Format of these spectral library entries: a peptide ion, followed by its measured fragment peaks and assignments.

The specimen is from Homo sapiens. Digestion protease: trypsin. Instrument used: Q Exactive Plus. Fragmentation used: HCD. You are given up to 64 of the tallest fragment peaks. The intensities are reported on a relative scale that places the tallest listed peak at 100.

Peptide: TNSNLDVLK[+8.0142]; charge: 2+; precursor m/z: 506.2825
113.04 [5.1]
120.08 [4.5]
127.05 [12.7]
129.07 [16.5]
129.10 [7.4]
136.08 [13.3]
137.10 [14.0]
137.12 [23.3] y1-H2O
155.13 [33.0] y1
171.08 [8.4]
171.15 [7.8]
172.07 [3.1]
173.13 [13.0]
181.06 [5.3]
183.11 [5.8]
185.13 [4.9]
187.11 [3.5]
187.14 [33.7]
188.10 [4.2] a2
194.14 [4.4]
199.07 [8.7] b2-NH3
199.14 [11.4]
201.07 [8.6]
201.12 [9.9]
202.08 [6.3]
212.15 [25.6]
213.07 [12.4]
215.14 [7.4]
216.10 [19.6] b2
229.12 [14.7]
256.09 [10.1]
258.09 [100.0]
260.09 [5.8]
268.21 [17.3] y2
269.06 [5.3]
281.17 [5.4]
286.09 [42.9]
299.18 [85.8]
310.18 [6.1]
328.19 [19.4]
330.11 [6.2]
355.13 [4.0]
358.11 [7.1]
367.28 [8.5] y3
398.25 [47.4]
415.13 [19.7]
430.19 [9.2]
447.25 [3.7]
466.30 [10.8]
482.31 [11.3] y4
497.32 [41.9]
514.20 [3.2]
529.26 [4.9]
595.39 [10.9] y5
596.39 [36.2]
680.39 [4.9]
681.40 [5.1]
707.42 [13.2]
709.43 [9.7] y6
725.43 [53.3]
796.46 [32.4] y7
797.45 [10.0]
893.49 [5.7] y8-NH3
910.51 [4.9] y8
Confidence: 0.99

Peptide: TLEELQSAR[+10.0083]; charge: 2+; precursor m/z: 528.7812
120.08 [2.6]
129.07 [2.4]
129.10 [10.5]
130.09 [5.1]
133.13 [6.4]
134.11 [3.4]
136.08 [4.2]
143.12 [3.8]
144.05 [2.5]
147.11 [9.8]
151.14 [9.9]
155.08 [4.4]
169.13 [2.4]
173.09 [15.5]
173.13 [5.3]
181.14 [3.2]
185.13 [9.0] y1
187.14 [100.0] a2
189.09 [6.1]
197.13 [3.5] b2-H2O
201.09 [13.6]
201.12 [2.8]
215.14 [27.1] b2
217.08 [4.2]
235.11 [3.4]
243.13 [3.8] internal-LE
250.21 [17.4]
259.09 [4.3] internal-EE
262.14 [3.9]
279.10 [6.8]
343.20 [8.9] y3
344.18 [3.4] b3
397.17 [3.1]
413.22 [3.6]
415.11 [2.7]
432.66 [3.3]
433.16 [4.9]
434.69 [2.4]
452.14 [3.0]
469.20 [2.6]
471.26 [13.5] y4
478.20 [5.0]
478.71 [3.4]
482.20 [4.8]
484.29 [3.3]
488.69 [4.0]
491.20 [4.6]
497.21 [3.7]
506.21 [8.8]
510.29 [11.6]
514.27 [9.5]
584.34 [19.4] y5
629.30 [6.6]
643.34 [3.7]
695.37 [2.6] y6-H2O
713.38 [28.2] y6
744.32 [13.3]
794.36 [2.5]
824.41 [8.3] y7-H2O
841.39 [7.8]
842.43 [77.4] y7
856.46 [3.0]
857.41 [14.0]
955.52 [3.0]
Confidence: 0.99